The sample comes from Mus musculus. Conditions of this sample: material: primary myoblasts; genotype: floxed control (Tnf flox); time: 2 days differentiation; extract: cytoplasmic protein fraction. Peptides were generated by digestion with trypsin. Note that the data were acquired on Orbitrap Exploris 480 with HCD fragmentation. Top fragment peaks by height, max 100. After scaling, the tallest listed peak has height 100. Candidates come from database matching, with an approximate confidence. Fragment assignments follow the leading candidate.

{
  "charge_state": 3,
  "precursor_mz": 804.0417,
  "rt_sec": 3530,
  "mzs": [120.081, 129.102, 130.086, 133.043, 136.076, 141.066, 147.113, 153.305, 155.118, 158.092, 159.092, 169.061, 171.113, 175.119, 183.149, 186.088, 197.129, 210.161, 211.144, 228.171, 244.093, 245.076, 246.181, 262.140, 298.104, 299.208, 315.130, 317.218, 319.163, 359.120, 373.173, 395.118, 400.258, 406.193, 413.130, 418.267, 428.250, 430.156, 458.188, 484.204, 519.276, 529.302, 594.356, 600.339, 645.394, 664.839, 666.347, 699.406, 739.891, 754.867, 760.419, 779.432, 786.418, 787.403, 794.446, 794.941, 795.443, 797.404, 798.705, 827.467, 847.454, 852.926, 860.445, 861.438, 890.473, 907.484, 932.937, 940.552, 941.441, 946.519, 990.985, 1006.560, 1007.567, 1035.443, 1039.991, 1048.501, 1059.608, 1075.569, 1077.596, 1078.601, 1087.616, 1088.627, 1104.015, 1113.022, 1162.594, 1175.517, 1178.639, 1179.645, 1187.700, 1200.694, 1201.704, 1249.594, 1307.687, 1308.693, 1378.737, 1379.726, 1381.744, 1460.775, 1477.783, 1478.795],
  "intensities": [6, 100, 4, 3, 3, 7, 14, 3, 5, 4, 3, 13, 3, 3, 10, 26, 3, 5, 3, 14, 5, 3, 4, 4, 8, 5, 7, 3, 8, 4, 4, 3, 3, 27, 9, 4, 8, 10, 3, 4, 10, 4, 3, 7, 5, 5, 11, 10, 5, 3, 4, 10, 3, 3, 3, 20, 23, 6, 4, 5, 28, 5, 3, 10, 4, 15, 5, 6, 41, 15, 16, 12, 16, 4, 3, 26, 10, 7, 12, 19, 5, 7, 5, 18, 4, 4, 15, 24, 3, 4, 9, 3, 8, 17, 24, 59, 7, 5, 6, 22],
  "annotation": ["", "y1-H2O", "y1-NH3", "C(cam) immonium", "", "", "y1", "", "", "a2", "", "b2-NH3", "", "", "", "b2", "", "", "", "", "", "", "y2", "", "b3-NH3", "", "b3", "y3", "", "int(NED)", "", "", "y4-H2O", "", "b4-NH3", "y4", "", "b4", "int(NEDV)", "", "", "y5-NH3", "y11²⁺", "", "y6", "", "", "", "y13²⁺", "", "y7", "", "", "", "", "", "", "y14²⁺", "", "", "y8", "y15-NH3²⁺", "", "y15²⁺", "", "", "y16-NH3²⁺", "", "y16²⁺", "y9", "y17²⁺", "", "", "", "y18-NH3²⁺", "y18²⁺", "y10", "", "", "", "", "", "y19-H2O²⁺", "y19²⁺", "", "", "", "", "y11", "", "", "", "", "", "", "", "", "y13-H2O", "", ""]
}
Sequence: ANEDVC(cam)QDC(cam)MKLVSDVQTAVK
Confidence: 99%
Mods: carbamidomethylation on C6 and carbamidomethylation on C9; Calculated monoisotopic mass: 2409.0974 Da; Explained intensity: 43%; Measured neutral mass: 2409.103 Da
Probable second peptide in the scan: KVAETAVQLFISGDK/2 at m/z 803.45, with 228.171 -> b2, 262.140 -> y2, 299.208 -> b3, 319.163 -> y3, 406.193 -> y4, 428.250 -> b4, 519.276 -> y5, 600.339 -> b6, 666.347 -> y6, 699.406 -> b7, 779.432 -> y7, 827.467 -> b8, 907.484 -> y8, 940.552 -> b9, 1006.560 -> y9, 1077.596 -> y10, 1087.616 -> b10, 1178.639 -> y11, 1200.694 -> b11, 1307.687 -> y12, 1477.783 -> y14